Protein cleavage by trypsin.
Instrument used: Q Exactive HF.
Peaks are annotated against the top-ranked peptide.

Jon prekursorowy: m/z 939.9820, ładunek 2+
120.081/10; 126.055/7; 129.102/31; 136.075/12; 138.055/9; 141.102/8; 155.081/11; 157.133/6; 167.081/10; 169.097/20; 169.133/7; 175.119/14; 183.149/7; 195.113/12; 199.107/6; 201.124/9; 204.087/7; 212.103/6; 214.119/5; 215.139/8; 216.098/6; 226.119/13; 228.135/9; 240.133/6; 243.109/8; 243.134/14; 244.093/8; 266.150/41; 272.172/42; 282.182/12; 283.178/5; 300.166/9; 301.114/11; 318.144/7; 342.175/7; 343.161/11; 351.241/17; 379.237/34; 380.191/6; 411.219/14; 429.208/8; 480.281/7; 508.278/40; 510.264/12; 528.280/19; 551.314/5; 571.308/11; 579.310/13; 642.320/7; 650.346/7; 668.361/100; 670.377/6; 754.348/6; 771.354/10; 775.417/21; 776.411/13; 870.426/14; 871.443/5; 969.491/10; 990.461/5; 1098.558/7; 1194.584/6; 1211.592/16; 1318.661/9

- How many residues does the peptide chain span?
  The peptide is 19 residues long.

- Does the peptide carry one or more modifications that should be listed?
  Nope.

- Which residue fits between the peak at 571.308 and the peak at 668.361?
  That is a gap of 97.053, so it matches proline (P) (residue mass 97.053).

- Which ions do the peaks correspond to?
  - y6, 571.308
- y7 +P, 668.361
- b3 +DGQ, 301.114
- b4 +K, 429.208
- b5 +V, 528.280
- b6 +N, 642.320
- b7 +E, 771.354
- b8 +V, 870.426
- b9 +V, 969.491
- b12 +GAN, 1211.592
- y7-H2O, 650.346
- b5-H2O, 510.264
- b7-NH3, 754.348
- b12-NH3, 1194.584
- int. VGA, 228.135
- int. GAN, 243.109
- int. PPA, 266.150
- int. PAL, 282.182
- int. VGAN, 342.175
- int. VNE, 343.161
- int. ANPP, 380.191
- int. PALE, 411.219
- int. PPALE, 508.278
- int. PPALEA, 579.310

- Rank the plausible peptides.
  DGQKVNEVVGANPPALEAA - almost certain

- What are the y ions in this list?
  y6 and y7.

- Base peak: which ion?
  m/z 668.361 represents y7, namely the last 7 residues (PPALEAA), charge 1+.

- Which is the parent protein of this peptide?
  Thioredoxin (Aud_005755, A0A8E0QQ23, Aspergillus udagawae), residues 86 to 104 (not unique: other genes encoding it, 1).

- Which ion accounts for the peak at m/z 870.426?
  The ion observed at m/z 870.426 is b8. It represents the first 8 residues (DGQKVNEV), charge 1+.